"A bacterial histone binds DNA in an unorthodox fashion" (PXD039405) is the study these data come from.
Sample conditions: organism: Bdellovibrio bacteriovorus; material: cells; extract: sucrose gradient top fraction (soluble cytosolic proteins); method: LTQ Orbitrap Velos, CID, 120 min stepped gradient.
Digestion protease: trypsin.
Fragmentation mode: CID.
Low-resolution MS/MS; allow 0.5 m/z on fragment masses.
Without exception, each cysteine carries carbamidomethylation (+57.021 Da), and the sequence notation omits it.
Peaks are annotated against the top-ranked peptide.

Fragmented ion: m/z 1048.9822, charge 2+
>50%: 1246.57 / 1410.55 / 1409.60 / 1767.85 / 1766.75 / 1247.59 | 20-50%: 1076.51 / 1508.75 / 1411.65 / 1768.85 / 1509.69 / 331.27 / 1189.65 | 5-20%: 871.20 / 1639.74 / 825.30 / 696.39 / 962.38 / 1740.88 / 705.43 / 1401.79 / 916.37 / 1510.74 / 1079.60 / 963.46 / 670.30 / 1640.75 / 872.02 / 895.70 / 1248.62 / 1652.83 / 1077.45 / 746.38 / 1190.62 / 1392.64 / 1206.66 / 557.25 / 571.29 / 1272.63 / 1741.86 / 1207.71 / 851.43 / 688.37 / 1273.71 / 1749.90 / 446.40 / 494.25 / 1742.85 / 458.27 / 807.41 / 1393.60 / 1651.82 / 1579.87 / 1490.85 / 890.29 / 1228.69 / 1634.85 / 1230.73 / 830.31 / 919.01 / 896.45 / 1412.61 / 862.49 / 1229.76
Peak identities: 331.27 y3+; 446.40 y4+; 696.39 y6+; 825.30 y7+; 962.38 y8+; 1076.51 y9+; 1189.65 y10+; 1246.57 y11+; 1409.60 y12+; 705.43 y12++; 1508.75 y13+; 1639.74 y14+; 1740.88 y15+; 871.20 y15++; 458.27 b5+; 688.37 b7+; 851.43 b8+; 1272.63 b12+; 1401.79 b13+; 1651.82 b15+; 1766.75 b16+; 807.41 y7-H2O+; 1228.69 y11-H2O+; 1392.64 y12-NH3+; 1490.85 y13-H2O+; 571.29 b6-H2O+; 670.30 b7-H2O+; 1634.85 b15-NH3+; 1077.45 y9+ 13C; 1190.62 y10+ 13C; 1229.76 y11-H2O+ 13C; 1247.59 y11+ 13C; 1273.71 b12+ 13C; 1393.60 y12-NH3+ 13C; 1410.55 y12+ 13C; 1509.69 y13+ 13C; 1640.75 y14+ 13C; 1741.86 y15+ 13C; 1767.85 b16+ 13C
Proposed peptide: GADITMVYGINHESYDPSK
Confidence in the match: weak, 50%
Next best: GADLTMVYGINHESYDPSK (weak, 50%)